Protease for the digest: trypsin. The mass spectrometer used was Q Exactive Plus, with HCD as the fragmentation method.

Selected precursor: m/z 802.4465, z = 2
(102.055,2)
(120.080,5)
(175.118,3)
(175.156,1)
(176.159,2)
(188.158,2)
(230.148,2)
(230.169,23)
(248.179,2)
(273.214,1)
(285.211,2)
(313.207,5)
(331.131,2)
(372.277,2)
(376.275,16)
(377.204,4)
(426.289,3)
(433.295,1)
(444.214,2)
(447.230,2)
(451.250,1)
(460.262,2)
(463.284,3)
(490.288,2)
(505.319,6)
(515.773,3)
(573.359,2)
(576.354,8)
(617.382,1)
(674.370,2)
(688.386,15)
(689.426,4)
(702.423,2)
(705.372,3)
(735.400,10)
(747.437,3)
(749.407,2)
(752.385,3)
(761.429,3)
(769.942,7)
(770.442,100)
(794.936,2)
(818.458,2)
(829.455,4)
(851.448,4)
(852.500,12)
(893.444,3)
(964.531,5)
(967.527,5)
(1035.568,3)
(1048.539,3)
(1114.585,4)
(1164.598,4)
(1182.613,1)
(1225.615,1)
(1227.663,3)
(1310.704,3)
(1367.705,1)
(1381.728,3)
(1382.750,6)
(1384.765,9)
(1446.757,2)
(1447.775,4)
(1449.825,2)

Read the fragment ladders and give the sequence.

A neutral mass of 1602.878 Da follows from the precursor at m/z 802.4465 with charge 2+.

y ions read from the C-terminal end; the starting point is water plus a proton (19.018):
y1 376.275: +357.257 = K(+229.16)
y2 505.319: +129.044 = E
y3 576.354: +71.035 = A
y5 852.500: +276.146 = a gap (could be L/I + Y, in either order)
y6 967.527: +115.027 = D
y7 1114.585: +147.058 = F
From the final y ion to the full peptide (MH+): 489.30 = a gap (could be F + L/I, or L/I + M(+15.99), after taking off the terminal +229.16, in either order)

b ions: N-terminus first, starting mass one proton (1.007):
b1 377.204: +376.197 = M(+15.99) with the terminal +229.16
b2 490.288: +113.084 = L/I
b4 752.385: +262.097 = a gap (could be D + F, or M + M, in either order)

Sequence with mass gaps: (tmt)-M(ox)LFD[gap 276.146]AEK(tmt). I and L are not distinguished.

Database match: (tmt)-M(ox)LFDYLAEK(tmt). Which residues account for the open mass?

Gap 276.146 -> YL (276.147)
Calculated mass 1602.873 Da; observed 1602.878 Da.

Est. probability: 99%
Peak assignments:
y(1): 376.275
y(2): 505.319
y(3): 576.354
y(5): 852.500
y(6): 967.527
y(7): 1114.585
b(1): 377.204
b(2): 490.288
b(4): 752.385
b(2)-CH4SO: 426.289
b(3)-CH4SO: 573.359
b(4)-CH4SO: 688.386
b(5)-CH4SO: 851.448
b(6)-CH4SO: 964.531
b(7)-CH4SO: 1035.568
parent-CH4SO^2+: 770.442
imm. E: 102.055
imm. F: 120.080
intact tag: 230.169